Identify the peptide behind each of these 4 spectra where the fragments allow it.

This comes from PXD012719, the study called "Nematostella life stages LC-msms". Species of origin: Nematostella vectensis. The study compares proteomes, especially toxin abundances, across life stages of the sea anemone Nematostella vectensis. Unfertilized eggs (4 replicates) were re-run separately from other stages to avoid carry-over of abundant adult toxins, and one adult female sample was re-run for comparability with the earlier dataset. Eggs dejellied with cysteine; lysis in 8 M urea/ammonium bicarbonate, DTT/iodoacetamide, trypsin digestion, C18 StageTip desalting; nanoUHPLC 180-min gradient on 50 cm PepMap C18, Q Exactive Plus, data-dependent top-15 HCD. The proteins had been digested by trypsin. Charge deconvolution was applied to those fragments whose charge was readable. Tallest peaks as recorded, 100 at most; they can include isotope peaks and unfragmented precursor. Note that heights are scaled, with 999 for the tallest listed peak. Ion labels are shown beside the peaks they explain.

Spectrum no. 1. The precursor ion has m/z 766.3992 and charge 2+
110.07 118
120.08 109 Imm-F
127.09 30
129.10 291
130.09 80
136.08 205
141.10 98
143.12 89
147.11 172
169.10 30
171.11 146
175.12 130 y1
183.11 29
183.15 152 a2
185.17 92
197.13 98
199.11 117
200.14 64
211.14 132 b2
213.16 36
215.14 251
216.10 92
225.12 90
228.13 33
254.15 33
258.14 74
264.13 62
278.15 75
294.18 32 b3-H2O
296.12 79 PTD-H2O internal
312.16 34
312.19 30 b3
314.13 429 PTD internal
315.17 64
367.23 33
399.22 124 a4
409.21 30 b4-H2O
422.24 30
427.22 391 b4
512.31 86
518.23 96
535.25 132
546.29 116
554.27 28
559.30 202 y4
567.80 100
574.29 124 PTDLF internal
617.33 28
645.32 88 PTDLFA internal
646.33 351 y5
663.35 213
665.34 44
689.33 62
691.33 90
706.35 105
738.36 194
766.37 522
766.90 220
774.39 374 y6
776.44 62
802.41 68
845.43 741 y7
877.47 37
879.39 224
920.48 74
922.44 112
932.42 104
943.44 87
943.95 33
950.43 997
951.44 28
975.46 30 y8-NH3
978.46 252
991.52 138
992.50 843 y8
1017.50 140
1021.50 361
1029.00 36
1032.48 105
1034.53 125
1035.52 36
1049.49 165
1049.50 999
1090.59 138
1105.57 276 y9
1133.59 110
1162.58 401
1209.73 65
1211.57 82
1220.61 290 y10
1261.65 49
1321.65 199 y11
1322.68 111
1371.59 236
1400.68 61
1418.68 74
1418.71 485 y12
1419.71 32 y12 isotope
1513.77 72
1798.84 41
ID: IPTDLFAQSPTWR
Confidence: 99%
Other contenders: nothing close
Calculated mass: 1530.7831 Da | Intensity explained: 36% | Organism: Nematostella vectensis | Stretches of unproven order: P10-W12

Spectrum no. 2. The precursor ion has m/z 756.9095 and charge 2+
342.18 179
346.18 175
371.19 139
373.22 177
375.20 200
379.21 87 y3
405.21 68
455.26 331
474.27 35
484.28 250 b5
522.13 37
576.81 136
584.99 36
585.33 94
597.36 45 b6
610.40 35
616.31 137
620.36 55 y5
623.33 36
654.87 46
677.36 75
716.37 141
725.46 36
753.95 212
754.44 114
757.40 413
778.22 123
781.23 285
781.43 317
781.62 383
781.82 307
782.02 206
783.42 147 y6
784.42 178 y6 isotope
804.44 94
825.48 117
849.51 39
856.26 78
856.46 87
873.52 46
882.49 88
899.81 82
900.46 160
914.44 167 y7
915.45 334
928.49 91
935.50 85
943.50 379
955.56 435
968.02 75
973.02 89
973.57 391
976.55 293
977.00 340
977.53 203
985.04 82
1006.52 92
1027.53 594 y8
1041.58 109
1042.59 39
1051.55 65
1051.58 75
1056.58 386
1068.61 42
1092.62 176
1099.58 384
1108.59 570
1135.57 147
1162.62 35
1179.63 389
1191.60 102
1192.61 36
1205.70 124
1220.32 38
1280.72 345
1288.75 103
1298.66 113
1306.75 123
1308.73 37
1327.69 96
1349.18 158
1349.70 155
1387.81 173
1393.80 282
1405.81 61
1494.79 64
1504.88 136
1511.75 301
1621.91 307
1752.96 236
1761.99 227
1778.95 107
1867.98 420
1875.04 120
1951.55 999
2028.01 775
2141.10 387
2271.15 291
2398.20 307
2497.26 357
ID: IADLALMYQLFGR selected as M+2
Confidence: 35%
Other contenders: nothing close

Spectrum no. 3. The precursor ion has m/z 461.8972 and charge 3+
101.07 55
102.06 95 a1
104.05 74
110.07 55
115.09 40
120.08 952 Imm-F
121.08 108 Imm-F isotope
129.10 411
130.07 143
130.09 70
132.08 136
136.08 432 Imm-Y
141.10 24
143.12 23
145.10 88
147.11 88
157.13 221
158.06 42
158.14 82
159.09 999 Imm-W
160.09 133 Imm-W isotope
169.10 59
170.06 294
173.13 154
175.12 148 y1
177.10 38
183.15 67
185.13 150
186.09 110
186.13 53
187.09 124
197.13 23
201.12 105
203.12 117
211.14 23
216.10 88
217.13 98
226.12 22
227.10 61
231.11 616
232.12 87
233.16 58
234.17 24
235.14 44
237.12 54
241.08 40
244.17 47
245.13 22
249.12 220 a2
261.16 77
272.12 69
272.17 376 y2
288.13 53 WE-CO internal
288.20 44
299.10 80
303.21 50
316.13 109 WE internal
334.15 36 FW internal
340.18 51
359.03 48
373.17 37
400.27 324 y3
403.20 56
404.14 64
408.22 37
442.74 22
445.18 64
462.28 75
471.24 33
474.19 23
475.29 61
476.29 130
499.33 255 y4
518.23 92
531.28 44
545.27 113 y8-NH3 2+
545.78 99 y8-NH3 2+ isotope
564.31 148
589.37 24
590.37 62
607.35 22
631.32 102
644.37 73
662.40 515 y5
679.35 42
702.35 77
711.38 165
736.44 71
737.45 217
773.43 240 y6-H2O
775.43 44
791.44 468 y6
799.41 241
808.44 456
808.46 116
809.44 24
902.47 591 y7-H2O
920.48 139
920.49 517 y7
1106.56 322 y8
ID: EFWEEYVKPR selected as M+1
Confidence: 99%
Other contenders: nothing close
Calculated mass: 1381.6667 Da | Intensity explained: 49% | Organism: Nematostella vectensis | Stretches of unproven order: E1-F2

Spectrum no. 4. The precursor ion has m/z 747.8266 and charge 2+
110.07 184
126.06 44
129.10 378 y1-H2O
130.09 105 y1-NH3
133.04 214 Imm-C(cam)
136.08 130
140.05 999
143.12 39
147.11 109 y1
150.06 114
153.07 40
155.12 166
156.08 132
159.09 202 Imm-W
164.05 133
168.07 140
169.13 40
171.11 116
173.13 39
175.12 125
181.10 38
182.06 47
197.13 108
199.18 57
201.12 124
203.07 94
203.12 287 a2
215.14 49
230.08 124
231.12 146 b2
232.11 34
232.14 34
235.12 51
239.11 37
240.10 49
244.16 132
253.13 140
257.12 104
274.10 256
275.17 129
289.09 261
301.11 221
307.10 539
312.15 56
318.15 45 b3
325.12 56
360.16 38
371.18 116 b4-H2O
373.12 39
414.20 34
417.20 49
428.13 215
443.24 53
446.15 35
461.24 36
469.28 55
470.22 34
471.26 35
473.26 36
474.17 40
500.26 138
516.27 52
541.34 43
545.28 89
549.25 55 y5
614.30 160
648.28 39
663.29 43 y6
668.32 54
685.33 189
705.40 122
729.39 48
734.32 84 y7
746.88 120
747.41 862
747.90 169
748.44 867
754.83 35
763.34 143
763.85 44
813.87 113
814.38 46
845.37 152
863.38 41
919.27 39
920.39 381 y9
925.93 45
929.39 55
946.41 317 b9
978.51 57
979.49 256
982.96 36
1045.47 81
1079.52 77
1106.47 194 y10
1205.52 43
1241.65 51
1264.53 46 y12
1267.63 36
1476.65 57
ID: VMSAWGEANGC(cam)QGK
Confidence: 99%
Other contenders: nothing close
Calculated mass: 1493.6391 Da | Intensity explained: 21% | Organism: Nematostella vectensis | Stretches of unproven order: V1-M2, G6-E7, G10-G13